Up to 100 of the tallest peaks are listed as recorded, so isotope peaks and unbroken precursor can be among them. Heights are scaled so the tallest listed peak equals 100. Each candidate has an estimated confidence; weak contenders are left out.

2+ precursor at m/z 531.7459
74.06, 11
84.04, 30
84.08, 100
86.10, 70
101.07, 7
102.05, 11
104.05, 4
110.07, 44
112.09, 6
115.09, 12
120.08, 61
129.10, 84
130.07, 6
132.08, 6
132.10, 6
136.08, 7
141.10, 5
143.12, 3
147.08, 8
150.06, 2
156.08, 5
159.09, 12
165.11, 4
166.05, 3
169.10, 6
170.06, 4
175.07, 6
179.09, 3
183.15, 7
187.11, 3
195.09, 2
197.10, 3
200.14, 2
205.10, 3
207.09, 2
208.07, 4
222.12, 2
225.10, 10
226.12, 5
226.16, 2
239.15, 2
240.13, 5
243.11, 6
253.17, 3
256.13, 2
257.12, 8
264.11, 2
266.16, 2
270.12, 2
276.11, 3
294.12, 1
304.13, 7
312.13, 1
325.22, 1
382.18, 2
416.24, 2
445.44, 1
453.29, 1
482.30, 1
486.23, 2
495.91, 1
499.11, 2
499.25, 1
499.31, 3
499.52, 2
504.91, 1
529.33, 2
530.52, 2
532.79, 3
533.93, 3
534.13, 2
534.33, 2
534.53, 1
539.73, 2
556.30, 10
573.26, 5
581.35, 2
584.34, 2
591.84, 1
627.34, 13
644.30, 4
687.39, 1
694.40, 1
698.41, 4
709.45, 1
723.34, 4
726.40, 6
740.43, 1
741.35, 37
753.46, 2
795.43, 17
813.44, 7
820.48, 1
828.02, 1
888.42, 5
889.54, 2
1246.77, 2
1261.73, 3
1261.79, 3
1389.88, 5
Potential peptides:
* SSFPASSGVSH - 99%
Formula: C45H67N13O17
Calculated monoisotopic mass: 1061.4778 Da
Explained intensity: 26%
Organism: Homo sapiens
Observed mass: 1061.477 Da
Stretches of unproven order: S7-V9
Fragment annotation:
110.07 → imm. H
120.08 → imm. F
147.08 → a2
156.08 → y1
175.07 → b2
225.10 → y2-18
243.11 → y2
256.13 → int PAS
304.13 → b3-18
486.23 → y5
499.25 → int PASSGV
573.26 → y6
644.30 → y7
723.34 → y8-18
741.35 → y8
888.42 → y9

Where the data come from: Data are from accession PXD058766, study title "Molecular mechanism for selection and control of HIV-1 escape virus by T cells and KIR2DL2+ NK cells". Organisms in this study: Homo sapiens and Human immunodeficiency virus 1. The sample: strain: CD4.221-C*12:02; material: B lymphoblastoid cells; treatment: HIV-1 NL4-3 PolV472A infection; genotype: virus Pol V472A mutant; time: 3 days post infection; extract: HLA class I peptides (W6/32 immunoprecipitation); fraction: even fraction pool. The peptides were not produced by a protease digestion step. Mass spectrometer used: Q Exactive HF.